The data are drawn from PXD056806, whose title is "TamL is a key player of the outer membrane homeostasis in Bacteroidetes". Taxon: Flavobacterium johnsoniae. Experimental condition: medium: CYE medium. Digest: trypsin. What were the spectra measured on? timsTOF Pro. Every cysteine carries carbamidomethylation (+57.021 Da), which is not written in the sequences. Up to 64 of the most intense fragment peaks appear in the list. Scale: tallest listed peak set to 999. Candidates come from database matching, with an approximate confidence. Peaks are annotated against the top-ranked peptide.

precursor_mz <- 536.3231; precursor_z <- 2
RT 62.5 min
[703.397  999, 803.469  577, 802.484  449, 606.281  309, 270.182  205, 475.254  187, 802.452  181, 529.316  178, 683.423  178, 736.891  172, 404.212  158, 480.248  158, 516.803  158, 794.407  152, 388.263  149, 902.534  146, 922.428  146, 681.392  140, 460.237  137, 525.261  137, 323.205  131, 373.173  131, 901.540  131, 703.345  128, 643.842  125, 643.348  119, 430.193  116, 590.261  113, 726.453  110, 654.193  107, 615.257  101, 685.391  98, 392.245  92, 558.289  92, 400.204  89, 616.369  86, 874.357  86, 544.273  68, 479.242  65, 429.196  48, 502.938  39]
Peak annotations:
y4	388.263
y6 +DL	616.369
y7 +S	703.397
y8 +V	802.452
y9 +V	901.540
b3 +GLV	270.182
y7-H2O	685.391
internal SDLG	373.173
Sequence: GLVVSDLGAIK
Certainty: 70%
Also possible: GIVVSDLGAIK [25%]
Neutral mass: 1070.632 Da